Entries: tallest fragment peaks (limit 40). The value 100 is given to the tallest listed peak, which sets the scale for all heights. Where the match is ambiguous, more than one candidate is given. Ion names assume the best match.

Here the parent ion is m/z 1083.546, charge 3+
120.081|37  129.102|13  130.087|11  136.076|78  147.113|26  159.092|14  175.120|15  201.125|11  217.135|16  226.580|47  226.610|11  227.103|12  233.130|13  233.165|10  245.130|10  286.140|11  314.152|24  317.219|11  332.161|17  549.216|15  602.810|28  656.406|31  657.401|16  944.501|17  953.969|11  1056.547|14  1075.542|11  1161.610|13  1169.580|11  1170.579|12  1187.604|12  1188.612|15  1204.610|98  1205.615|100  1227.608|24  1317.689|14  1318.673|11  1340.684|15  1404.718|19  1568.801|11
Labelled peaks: {"147.113": "y1 +K", "317.219": "y3 +GI", "656.406": "y6 +PLE", "944.501": "y8 +C(+57.02)Q", "1204.610": "y10 +PY", "602.810": "y10++", "1317.689": "y11 +L", "1404.718": "y12 +S", "1187.604": "b11", "129.102": "y1-H2O", "130.087": "y1-NH3", "1170.579": "b11-NH3", "201.125": "internal SL", "217.135": "internal PF-CO", "245.130": "internal PF", "314.152": "internal PFS-H2O", "332.161": "internal PFS", "549.216": "internal PYC(+57.02)Q", "120.081": "imm. F", "136.076": "imm. Y", "1188.612": "b11 isotope", "1205.615": "y10 isotope"}
Sequence: VNSLTSIETELPFSYYSLPYC(+57.02)QPLEGIK, 90%
Chemical formula: C149H226N32O47S; Backbone bonds with an ion: 8 of 27

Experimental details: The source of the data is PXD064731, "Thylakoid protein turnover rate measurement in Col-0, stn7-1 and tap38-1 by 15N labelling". The origin of the sample is Arabidopsis thaliana. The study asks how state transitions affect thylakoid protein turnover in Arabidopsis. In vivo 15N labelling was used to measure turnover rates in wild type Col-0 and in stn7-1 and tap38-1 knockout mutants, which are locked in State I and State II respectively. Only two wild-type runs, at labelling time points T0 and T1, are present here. The sample: strain: Col-0; genotype: wild type; treatment: 15N metabolic labelling. The digesting enzyme was trypsin. Run on Orbitrap Exploris 240, fragmented with HCD.